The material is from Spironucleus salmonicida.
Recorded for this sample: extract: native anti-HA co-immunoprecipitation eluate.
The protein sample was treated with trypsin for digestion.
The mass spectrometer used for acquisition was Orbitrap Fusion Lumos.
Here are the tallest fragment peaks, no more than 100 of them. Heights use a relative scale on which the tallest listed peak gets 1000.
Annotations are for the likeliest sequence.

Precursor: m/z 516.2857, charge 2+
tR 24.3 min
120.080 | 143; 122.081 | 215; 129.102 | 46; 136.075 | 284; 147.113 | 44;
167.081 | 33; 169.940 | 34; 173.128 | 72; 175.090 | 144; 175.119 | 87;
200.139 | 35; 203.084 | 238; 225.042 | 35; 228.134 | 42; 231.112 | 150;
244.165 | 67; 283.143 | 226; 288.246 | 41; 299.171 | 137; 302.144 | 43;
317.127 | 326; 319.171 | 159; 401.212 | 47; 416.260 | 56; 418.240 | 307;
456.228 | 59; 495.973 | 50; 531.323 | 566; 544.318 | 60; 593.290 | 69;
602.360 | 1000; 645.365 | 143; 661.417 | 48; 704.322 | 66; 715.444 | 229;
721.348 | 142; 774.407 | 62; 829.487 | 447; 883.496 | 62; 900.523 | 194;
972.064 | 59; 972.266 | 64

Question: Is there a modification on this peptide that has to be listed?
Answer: No modifications to list.

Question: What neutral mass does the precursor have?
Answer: 1030.557 Da; that is (m/z − 1.00728) times 2.

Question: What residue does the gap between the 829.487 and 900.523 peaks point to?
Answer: Spacing 71.036 -> alanine (A), residue mass 71.037.

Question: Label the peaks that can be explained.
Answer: 175.090 a2, 175.119 y1, 200.139 int NL-CO, 203.084 b2, 228.134 int NL, 299.171 int ANL, 302.144 y3-NH3, 317.127 b3, 319.171 y3, 401.212 y4-NH3, 418.240 y4, 531.323 y5, 602.360 y6, 715.444 y7, 829.487 y8, 883.496 y9-NH3, 900.523 y9

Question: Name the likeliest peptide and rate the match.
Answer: MANLAIVGSR
Match confidence: high
Alternative assignments: -

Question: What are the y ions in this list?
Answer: y1, y3, y4, y5, y6, y7, y8 and y9.